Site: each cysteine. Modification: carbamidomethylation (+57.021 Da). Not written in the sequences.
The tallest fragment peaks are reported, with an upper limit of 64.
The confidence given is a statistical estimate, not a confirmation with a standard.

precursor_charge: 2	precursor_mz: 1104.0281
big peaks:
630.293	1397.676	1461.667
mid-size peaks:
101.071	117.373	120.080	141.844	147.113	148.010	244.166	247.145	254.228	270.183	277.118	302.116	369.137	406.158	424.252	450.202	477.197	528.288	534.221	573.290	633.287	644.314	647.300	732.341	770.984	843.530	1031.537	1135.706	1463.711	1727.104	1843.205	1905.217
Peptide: VFEEAGLPAGVVNFM(ox)PCEPK
Estimated confidence: 0.90
Formula: C99H151N23O30S2 | Theoretical neutral mass: 2206.0439 Da | Matched intensity: 29% | Source protein: Multifunctional fusion protein (Tb10.70.4280, Q38BS5) | Observed mass: 2206.042 Da | Stretches of unproven order: V1-F2, E3-G6, L7-A9, G10-M15, P16-E18
Identified fragments:
F immonium	120.08
y1	147.11
y2	244.17
b2	247.15
int FEE	406.16
int FEEA	477.20
y5	630.29
b6	633.29
y11++	647.30

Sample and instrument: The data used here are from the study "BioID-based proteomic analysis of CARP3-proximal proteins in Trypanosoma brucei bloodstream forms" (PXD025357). The sample was obtained from Trypanosoma brucei. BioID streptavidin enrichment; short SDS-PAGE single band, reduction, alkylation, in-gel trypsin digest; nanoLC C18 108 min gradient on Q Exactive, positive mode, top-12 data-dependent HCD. Sample conditions: material: cells; time: bloodstream form. The digest was prepared with trypsin. Note that the instrument was Q Exactive. Multiply charged fragments may be listed at their singly charged m/z, since the data were charge-deconvoluted.